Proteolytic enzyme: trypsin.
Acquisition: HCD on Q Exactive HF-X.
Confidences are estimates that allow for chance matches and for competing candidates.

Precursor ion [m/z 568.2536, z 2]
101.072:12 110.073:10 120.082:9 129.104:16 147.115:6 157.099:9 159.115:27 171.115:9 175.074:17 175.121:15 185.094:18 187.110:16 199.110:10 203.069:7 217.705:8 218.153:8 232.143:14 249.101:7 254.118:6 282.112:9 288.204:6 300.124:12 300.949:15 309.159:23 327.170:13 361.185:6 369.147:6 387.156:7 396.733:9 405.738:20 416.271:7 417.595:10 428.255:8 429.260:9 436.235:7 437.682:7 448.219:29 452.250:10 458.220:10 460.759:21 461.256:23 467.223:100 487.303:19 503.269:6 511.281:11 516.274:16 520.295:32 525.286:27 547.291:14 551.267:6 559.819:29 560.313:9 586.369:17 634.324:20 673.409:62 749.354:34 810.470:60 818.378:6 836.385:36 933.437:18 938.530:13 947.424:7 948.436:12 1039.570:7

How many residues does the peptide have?
The peptide has 11 residues.

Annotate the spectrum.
[(175.121, "y1 +R"), (232.143, "y2 +G"), (361.185, "y3 +E"), (448.219, "y4 +S"), (547.291, "y5 +V"), (634.324, "y6 +S"), (749.354, "y7 +D"), (836.385, "y8 +S"), (933.437, "y9 +P"), (467.223, "y9^2"), (203.069, "b2 +DS"), (300.124, "b3 +P"), (387.156, "b4 +S"), (818.378, "y8-18"), (458.220, "y9-18^2"), (282.112, "b3-18"), (369.147, "b4-18"), (175.074, "a2")]

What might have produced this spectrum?
DSPSDSVSEGR (confidence 99%)